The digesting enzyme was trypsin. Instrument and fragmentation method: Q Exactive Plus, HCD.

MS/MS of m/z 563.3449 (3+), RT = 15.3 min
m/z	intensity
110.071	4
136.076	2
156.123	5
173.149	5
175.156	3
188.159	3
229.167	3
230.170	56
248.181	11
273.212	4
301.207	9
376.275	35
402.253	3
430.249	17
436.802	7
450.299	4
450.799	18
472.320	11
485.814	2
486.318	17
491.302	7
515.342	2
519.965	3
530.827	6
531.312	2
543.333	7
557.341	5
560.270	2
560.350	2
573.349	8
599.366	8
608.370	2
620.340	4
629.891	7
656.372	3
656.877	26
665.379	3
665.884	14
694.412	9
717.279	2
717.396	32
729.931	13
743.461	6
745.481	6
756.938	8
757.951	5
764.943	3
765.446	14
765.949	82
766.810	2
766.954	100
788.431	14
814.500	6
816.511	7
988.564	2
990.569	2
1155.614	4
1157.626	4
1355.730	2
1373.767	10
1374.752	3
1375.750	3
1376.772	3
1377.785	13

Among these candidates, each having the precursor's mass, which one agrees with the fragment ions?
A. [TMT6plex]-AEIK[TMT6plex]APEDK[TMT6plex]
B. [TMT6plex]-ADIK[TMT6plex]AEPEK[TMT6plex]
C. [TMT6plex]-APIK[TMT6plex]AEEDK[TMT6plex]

A
Matches among the b and y ions: 15 for A, 4 for B and 7 for C.

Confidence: 0.99
Fragment ions:
230.170  intact tag
273.212  a1+
301.207  b1+
376.275  y1+
402.253  a2+
430.249  b2+
450.799  b4++
486.318  b5++
491.302  y2+
515.342  a3+
543.333  b3+
557.341  parent-H2O+++
573.349  y6++
599.366  b7++
620.340  y3+
629.891  y7++
656.877  b8++
694.412  y8++
717.396  y4+
788.431  y5+